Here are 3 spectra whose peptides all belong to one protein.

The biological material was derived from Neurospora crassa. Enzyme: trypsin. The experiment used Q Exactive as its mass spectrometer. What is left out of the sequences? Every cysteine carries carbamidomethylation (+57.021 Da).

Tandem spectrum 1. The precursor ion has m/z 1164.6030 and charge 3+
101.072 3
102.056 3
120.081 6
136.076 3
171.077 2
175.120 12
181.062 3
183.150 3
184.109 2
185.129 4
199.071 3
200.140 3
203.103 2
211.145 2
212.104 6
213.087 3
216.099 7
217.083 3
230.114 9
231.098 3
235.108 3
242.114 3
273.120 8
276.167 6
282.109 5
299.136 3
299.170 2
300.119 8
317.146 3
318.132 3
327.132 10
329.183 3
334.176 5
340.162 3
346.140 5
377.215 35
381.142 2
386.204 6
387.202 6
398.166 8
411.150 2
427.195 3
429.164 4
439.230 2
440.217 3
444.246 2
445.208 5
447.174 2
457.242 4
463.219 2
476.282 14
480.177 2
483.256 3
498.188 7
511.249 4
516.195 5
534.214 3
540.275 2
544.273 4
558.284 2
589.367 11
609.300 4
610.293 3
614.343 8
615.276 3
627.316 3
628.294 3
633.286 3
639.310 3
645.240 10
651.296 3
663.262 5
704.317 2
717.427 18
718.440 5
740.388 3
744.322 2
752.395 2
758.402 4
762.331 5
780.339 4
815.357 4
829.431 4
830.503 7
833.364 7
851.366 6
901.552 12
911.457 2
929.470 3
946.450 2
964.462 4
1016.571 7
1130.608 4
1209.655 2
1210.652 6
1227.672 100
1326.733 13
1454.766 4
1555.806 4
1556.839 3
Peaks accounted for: 175.120 -> y1 | 276.167 -> y2 | 377.215 -> y3 | 476.282 -> y4 | 589.367 -> y5 | 717.427 -> y6 | 830.503 -> y7 | 901.552 -> y8 | 1016.571 -> y9 | 1130.608 -> y10 | 1227.672 -> y11 | 614.343 -> y11^2 | 1326.733 -> y12 | 217.083 -> b2 | 318.132 -> b3 | 447.174 -> b4 | 534.214 -> b5 | 780.339 -> b7 | 851.366 -> b8 | 964.462 -> b9 | 1209.655 -> y11-H2O | 1210.652 -> y11-NH3 | 199.071 -> b2-H2O | 300.119 -> b3-H2O | 429.164 -> b4-H2O | 516.195 -> b5-H2O | 663.262 -> b6-H2O | 762.331 -> b7-H2O | 833.364 -> b8-H2O | 946.450 -> b9-H2O | 102.056 -> a1 | 184.109 -> internal-PN-CO | 185.129 -> internal-AI | 203.103 -> internal-TT | 212.104 -> internal-PN | 213.087 -> internal-TE-H2O | 216.099 -> internal-SQ | 230.114 -> internal-QT | 231.098 -> internal-TE | 235.108 -> internal-SF | 273.120 -> internal-SNA | 299.136 -> internal-SQT-H2O | 299.170 -> internal-NAL | 317.146 -> internal-SQT | 327.132 -> internal-PND | 329.183 -> internal-LSQ | 334.176 -> internal-SFV | 386.204 -> internal-AISN | 398.166 -> internal-PNDA | 439.230 -> internal-QVPN | 445.208 -> internal-SQTQ | 457.242 -> internal-QTQV | 463.219 -> internal-ESFV | 511.249 -> internal-PNDAI | 639.310 -> internal-PNDAIQ | 101.072 -> Imm-Q | 120.081 -> Imm-F
Assignment: ESTESFVAISTAISNALSQTQVPNDAIQLVTTR
Certainty: confident

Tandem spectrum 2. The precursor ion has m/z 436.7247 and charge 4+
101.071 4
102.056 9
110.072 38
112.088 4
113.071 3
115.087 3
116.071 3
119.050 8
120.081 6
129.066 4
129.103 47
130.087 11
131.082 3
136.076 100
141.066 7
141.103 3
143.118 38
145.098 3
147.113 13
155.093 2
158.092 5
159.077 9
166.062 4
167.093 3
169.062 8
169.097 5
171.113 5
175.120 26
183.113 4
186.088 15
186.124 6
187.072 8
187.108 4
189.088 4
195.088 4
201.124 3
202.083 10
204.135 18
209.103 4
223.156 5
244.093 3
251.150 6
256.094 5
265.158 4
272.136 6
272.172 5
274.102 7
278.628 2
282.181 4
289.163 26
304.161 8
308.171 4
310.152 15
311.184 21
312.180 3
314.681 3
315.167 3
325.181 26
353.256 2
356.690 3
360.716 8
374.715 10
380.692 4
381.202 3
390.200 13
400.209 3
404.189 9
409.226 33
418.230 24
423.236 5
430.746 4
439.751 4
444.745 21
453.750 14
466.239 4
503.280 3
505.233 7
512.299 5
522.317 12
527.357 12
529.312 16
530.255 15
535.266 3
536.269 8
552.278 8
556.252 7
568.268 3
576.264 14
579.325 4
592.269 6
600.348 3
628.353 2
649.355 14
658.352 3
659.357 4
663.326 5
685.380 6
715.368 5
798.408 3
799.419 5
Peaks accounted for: 147.113 -> y1 | 204.135 -> y2 | 167.093 -> y3^2 | 390.200 -> y4 | 576.264 -> y6 | 512.299 -> b5 | 649.355 -> b6 | 325.181 -> b6^2 | 374.715 -> b7^2 | 418.230 -> b8^2 | 453.750 -> b9^2 | 503.280 -> b10^2 | 129.103 -> y1-H2O | 130.087 -> y1-NH3 | 186.124 -> y2-H2O | 187.108 -> y2-NH3 | 315.167 -> y3-H2O | 444.745 -> b9-H2O^2 | 244.093 -> internal-GEG | 101.071 -> Imm-Q | 102.056 -> Imm-E | 110.072 -> Imm-H | 112.088 -> Imm-R-NH3 | 136.076 -> Imm-Y
Assignment: IRGQGHVSAVYGEGEGK
Certainty: confident

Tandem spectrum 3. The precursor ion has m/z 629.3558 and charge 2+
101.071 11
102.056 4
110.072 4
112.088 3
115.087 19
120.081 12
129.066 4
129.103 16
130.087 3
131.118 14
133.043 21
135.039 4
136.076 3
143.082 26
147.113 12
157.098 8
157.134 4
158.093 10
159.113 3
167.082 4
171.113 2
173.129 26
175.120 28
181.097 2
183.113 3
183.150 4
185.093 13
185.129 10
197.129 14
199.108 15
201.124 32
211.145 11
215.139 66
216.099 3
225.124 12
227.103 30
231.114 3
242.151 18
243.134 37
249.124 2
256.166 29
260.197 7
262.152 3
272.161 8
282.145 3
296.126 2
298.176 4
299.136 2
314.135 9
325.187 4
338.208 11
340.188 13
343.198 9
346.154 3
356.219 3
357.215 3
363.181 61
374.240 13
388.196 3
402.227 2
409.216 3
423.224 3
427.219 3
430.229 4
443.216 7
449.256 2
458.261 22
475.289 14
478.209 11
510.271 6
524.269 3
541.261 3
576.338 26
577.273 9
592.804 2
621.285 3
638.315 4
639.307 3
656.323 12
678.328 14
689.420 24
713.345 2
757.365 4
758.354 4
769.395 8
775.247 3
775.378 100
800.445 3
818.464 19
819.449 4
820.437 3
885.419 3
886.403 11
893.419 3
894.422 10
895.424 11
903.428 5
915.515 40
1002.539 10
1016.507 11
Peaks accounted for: 147.113 -> y1 | 260.197 -> y2 | 374.240 -> y3 | 475.289 -> y4 | 576.338 -> y5 | 689.420 -> y6 | 818.464 -> y7 | 915.515 -> y8 | 458.261 -> y8^2 | 1002.539 -> y9 | 143.082 -> b2 | 256.166 -> b3 | 343.198 -> b4 | 129.103 -> y1-H2O | 130.087 -> y1-NH3 | 357.215 -> y3-NH3 | 800.445 -> y7-H2O | 449.256 -> y8-H2O^2 | 325.187 -> b4-H2O | 115.087 -> a2 | 272.161 -> internal-ALS | 296.126 -> internal-SPE-H2O | 298.176 -> internal-LSP | 314.135 -> internal-SPE | 340.188 -> internal-PEI | 427.219 -> internal-LSPE | 430.229 -> internal-ITTN | 656.323 -> internal-PEITTN | 102.056 -> Imm-E
Assignment: AALSPEITTNIK
Certainty: confident

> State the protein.
glutamate-5-semialdehyde dehydrogenase (pro-3, Q1K6U2).

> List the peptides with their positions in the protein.
ESTESFVAISTAISNALSQTQVPNDAIQLVTTR (158-190), AALSPEITTNIK (301-312), IRGQGHVSAVYGEGEGK (419-435).

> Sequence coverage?
The coverage comes to 62 of 445 residues, or 14%.